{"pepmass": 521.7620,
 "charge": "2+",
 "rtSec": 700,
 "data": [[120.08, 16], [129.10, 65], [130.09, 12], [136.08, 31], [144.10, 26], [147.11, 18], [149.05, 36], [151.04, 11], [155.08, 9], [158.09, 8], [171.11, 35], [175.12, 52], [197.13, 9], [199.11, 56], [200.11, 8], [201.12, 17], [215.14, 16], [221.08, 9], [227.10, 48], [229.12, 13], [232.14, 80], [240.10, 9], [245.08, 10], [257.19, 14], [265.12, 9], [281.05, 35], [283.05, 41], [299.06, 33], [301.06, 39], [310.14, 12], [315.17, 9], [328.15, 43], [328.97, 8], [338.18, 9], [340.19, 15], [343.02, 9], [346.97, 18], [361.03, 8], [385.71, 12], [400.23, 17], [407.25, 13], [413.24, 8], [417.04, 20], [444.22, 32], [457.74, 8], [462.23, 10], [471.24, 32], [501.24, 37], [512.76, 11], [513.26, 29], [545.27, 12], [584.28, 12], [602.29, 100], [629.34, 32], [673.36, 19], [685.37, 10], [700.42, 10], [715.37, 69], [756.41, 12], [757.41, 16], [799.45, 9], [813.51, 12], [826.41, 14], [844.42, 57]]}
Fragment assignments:
175.12: y1
232.14: y2
444.22: y4
545.27: y5
602.29: y6
715.37: y7
844.42: y8
471.24: y9++
199.11: b2
328.15: b3
158.09: y1-NH3
584.28: y6-H2O
826.41: y8-H2O
462.23: y9-H2O++
310.14: b3-H2O
171.11: a2
512.76: p-H2O++
227.10: int PE
340.19: int PEL
Proposed sequence: TPELGTPDGR
Est. probability: 99%
Precursor error: +0.3 ppm
Intensity explained: 46%
Backbone bonds with an ion: 8 of 9
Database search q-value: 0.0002
Observed mass: 1041.509 Da

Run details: The enzyme used for digestion was trypsin. The measurements used Q Exactive HF as the mass spectrometer and HCD for fragmentation.